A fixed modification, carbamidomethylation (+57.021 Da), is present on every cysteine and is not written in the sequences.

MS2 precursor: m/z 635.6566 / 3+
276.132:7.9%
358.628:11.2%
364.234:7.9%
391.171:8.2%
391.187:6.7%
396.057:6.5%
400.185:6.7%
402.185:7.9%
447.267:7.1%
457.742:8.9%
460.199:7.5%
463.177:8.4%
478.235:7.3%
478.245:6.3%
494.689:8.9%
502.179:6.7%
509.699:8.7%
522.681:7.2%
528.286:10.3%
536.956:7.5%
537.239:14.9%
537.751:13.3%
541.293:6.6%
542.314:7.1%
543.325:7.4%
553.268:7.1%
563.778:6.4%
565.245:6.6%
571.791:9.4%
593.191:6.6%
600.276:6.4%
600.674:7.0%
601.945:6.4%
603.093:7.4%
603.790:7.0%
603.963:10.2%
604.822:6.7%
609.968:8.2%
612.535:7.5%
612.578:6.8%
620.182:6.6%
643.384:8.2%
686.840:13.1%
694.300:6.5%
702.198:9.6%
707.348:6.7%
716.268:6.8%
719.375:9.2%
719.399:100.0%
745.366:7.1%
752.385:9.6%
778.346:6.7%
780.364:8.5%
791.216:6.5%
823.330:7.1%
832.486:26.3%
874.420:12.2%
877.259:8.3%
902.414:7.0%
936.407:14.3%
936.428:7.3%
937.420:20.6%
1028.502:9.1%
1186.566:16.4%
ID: SAN[Deamidated]KYEEIHLPQFSLK
Match confidence: medium
Neutral mass: 1903.948 Da
Interpreted peaks: {"y6": 719.399, "y7": 832.486, "y12 2+": 752.385, "b6": 694.300, "b7": 823.330, "b8": 936.428, "b9 2+": 537.239, "b10": 1186.566, "b8-NH3 2+": 460.199, "internal IHL": 364.234}

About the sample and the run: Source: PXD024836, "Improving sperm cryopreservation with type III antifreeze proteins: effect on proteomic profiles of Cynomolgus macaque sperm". Sample details: organism: Macaca fascicularis; material: sperm. The digesting enzyme was trypsin. Mass spectrometer used: timsTOF Pro.